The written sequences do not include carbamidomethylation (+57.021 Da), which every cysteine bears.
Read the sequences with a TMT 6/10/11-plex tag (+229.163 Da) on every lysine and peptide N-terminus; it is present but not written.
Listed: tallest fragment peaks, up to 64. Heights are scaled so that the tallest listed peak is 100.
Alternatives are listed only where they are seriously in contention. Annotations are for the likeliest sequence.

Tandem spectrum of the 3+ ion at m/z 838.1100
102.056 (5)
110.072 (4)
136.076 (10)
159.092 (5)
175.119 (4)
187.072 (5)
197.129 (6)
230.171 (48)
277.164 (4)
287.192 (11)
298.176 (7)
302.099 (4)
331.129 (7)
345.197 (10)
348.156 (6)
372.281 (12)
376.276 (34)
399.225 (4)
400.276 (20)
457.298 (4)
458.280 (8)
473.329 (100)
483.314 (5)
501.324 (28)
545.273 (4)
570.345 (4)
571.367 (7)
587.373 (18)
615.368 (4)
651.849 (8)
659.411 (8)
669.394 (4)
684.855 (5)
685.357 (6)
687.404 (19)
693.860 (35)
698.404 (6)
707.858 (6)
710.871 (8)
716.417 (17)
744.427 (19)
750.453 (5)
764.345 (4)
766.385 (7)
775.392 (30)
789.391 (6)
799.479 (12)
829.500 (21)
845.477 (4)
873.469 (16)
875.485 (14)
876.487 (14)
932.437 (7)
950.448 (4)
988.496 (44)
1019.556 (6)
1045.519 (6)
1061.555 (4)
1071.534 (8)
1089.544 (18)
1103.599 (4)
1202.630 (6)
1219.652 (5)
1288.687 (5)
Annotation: 376.276 (y1 +K), 473.329 (y2 +P), 587.373 (y3 +N), 716.417 (y4 +E), 829.500 (y5 +L), 287.192 (b1 +G), 570.345 (y3-NH3), 698.404 (y4-H2O), 1103.599 (y7-H2O), 102.056 (imm(E)), 136.076 (imm(Y)), 159.092 (imm(W)), 230.171 (whole tag)
Leading candidate: GVIWSEETLM[+15.9949]EYLENPK
Reliability: 90%
Modified residues: oxidation on M10 | Error: +4.3 ppm | Explained intensity: 37% | Bond coverage: 6 of 16 | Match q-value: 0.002 | Order taken from the database: V2-Y12

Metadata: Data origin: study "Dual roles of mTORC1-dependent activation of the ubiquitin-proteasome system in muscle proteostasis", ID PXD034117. The sample was prepared from Mus musculus. Sample conditions: material: skeletal muscle. Peptides were generated by digestion with trypsin. Data acquired on Q Exactive HF.